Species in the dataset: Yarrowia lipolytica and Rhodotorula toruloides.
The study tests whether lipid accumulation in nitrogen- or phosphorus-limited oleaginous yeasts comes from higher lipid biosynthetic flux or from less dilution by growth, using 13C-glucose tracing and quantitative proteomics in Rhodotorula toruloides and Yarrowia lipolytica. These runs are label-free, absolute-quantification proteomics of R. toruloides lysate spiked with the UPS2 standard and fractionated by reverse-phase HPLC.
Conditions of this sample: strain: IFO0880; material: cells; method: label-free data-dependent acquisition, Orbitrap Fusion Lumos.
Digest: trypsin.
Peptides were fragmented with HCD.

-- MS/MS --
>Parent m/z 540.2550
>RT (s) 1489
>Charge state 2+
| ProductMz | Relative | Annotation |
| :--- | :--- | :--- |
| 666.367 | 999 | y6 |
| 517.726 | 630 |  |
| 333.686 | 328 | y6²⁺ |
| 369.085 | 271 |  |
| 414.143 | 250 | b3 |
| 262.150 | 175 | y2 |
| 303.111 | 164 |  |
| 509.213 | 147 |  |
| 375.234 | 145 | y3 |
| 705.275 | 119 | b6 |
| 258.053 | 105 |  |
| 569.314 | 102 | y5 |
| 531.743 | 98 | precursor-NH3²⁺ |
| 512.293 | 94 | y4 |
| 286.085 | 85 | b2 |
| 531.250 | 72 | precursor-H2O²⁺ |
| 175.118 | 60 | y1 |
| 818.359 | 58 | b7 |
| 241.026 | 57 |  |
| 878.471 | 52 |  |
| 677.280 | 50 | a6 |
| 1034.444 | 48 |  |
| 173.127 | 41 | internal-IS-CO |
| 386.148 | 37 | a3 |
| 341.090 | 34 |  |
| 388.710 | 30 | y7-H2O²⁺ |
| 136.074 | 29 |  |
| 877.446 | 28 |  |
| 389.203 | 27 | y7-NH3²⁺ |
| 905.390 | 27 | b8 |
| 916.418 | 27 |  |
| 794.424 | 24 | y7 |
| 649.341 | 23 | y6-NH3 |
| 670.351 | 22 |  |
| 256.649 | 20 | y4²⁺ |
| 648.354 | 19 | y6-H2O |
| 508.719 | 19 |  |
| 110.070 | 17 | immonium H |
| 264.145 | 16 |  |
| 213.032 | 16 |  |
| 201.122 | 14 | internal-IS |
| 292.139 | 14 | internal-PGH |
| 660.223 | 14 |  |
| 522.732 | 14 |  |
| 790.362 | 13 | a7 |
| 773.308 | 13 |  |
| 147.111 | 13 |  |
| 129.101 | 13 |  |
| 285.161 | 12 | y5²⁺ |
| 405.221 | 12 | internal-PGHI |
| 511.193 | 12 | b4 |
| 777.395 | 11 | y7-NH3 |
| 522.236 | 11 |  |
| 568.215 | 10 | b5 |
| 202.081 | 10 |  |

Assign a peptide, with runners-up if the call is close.
  C[+125.0477]GQPGHISR (almost certain)

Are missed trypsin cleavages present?
None present.

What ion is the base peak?
You are looking at y6 at m/z 666.367, which corresponds to the last 6 residues (PGHISR), charge 1+.